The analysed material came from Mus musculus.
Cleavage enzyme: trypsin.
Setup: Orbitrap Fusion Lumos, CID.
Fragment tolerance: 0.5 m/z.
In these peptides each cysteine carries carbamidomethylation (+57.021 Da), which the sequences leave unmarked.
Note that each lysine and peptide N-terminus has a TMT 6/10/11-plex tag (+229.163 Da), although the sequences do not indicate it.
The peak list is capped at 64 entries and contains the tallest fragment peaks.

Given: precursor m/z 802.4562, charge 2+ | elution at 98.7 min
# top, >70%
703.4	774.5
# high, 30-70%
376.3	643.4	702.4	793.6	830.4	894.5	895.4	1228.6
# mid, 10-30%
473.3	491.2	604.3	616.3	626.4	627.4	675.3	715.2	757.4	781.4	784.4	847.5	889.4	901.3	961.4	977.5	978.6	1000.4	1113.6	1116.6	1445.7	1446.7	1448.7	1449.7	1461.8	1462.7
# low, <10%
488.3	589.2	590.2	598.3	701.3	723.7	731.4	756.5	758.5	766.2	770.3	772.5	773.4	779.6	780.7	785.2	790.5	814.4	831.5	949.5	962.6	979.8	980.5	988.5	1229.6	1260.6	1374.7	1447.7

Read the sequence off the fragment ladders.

Precursor neutral mass is 1602.898 Da (m/z 802.4562, charge state 2+).

The y-ion series, read from the C-terminus, with a start of 19.018 (water plus a proton):
y1 376.3: +357.3 = K(+229.16)
y2 491.2: +114.9 = D
y3 604.3: +113.1 = L/I
y4 703.4: +99.1 = V
y5 774.5: +71.1 = A
y6 889.4: +114.9 = D
y7 988.5: +99.1 = V
y8 1116.6: +128.1 = Q
y10 1260.6: +144.0 = a gap (could be G + S, in either order)
Step from the final y ion to the whole peptide (MH+): 343.3 = N with the terminal +229.16

b ions, from the N-terminus, starting at a proton (1.007):
b? 488.3: +487.3 = maybe E + E, after taking off the terminal +229.16
b? 616.3: +128.0 = Q
b? 715.2: +98.9 = V
b? 830.4: +115.2 = D
b? 901.3: +70.9 = A
b? 1000.4: +99.1 = V
b? 1113.6: +113.2 = L/I
b? 1228.6: +115.0 = D
From: last b ion; to: whole peptide (MH+ - H2O); difference: 357.3 = K(+229.16)

Sequence with mass gaps: N<144.0>QVDAVLDK. L is written for L/I.

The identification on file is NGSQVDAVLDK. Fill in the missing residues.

Gap 144.0 -> GS (144.053)
Whole peptide: calculated 1602.898 Da, measured 1602.898.

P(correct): 99%
Ions assigned: 376.3 is y1, 488.3 is b3, 491.2 is y2, 598.3 is b4-H2O, 604.3 is y3, 616.3 is b4, 703.4 is y4, 715.2 is b5, 756.5 is y5-H2O, 757.4 is y5-NH3, 774.5 is y5, 793.6 is precursor-H2O²⁺, 830.4 is b6, 831.5 is b6 isotope, 889.4 is y6, 901.3 is b7, 988.5 is y7, 1000.4 is b8, 1113.6 is b9, 1116.6 is y8, 1228.6 is b10, 1229.6 is b10 isotope, 1260.6 is y10